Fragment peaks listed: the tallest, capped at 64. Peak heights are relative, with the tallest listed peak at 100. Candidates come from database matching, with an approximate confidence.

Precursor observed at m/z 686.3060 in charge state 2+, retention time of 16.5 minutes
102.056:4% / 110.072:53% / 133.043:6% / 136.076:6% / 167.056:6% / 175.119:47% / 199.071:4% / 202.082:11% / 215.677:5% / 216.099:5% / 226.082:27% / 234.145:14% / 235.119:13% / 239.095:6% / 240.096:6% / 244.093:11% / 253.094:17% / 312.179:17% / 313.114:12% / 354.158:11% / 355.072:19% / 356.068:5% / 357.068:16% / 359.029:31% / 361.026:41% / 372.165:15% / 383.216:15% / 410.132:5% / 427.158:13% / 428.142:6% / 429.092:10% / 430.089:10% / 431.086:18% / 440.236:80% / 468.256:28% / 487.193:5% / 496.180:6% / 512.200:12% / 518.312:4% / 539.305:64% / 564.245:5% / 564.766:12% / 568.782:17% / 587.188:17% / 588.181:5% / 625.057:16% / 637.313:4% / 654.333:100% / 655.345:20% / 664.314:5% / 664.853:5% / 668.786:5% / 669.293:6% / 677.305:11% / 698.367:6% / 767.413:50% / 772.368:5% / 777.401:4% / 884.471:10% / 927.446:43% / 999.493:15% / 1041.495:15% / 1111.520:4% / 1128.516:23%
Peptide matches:
1. ENSNC[Carbamidomethyl]IDVGAHR: 0.99
Formula: C53H86N20O21S | Calculated monoisotopic mass: 1370.5997 Da | Mass error: -1.6 ppm | Explained intensity: 59% | Bonds covered: 10 of 11 | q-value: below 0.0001 | From protein: Methyltransferase FkbM domain-containing protein (FRAAL6433, Q0RBX4) | Position in protein: 38-49 | Neutral mass: 1370.597 Da
Peak annotations:
* 175.119 = y1
* 312.179 = y2
* 383.216 = y3
* 440.236 = y4
* 539.305 = y5
* 654.333 = y6
* 767.413 = y7
* 927.446 = y8
* 1041.495 = y9
* 1128.516 = y10
* 564.766 = y10^2
* 244.093 = b2
* 226.082 = b2-H2O
* 313.114 = b3-H2O
* 427.158 = b4-H2O
* 428.142 = b4-NH3
* 587.188 = b5-H2O
* 102.056 = a1
* 216.099 = a2
* 677.305 = precursor-H2O^2
* 202.082 = internal NS
* 110.072 = imm H
* 133.043 = imm C(cam)
Probable second peptide in the scan: AYHDSVVMPHSK, charge 2, m/z 685.83; its peaks: y2 234.145, b3 372.165, y4 468.256, b4 487.193, y6 698.367, b7 772.368, y8 884.471, y9 999.493

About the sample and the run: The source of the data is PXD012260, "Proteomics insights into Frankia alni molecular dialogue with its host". Organism of origin: Frankia alni ACN14a. The proteins were cleaved with trypsin. Acquisition was done on Q Exactive.